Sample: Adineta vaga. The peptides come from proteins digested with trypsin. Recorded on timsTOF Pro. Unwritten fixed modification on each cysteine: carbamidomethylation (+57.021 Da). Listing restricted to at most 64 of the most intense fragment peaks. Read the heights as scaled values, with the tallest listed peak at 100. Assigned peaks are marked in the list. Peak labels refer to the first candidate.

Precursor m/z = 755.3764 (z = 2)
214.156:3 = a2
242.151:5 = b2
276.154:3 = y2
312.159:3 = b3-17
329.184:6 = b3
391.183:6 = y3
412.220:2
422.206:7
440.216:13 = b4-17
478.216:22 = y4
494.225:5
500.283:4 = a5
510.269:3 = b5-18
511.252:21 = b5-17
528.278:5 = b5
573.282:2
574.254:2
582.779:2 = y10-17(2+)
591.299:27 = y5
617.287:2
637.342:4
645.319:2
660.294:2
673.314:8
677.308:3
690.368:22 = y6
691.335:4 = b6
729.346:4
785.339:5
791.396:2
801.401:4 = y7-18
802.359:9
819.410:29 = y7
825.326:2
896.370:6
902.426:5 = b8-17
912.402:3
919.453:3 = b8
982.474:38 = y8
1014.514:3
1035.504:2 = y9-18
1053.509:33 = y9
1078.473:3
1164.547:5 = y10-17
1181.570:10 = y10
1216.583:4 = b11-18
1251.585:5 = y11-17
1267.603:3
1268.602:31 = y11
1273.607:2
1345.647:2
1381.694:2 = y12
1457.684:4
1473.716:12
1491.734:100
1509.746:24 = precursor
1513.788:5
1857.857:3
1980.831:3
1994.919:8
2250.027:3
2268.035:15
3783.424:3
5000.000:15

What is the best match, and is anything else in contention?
{"QLSQAYEVLSDEK": "99%"}

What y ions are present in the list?
y2, y3, y4, y5, y6, y7, y8, y9, y10, y11 and y12.

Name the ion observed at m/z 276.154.
The peak at m/z 276.154 belongs to y2, i.e. the last 2 residues (EK), charge 1+.

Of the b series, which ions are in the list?
b2, b3, b5, b6 and b8.

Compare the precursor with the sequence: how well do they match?
With a calculated m/z of 755.3752, the error comes to +1.6 ppm.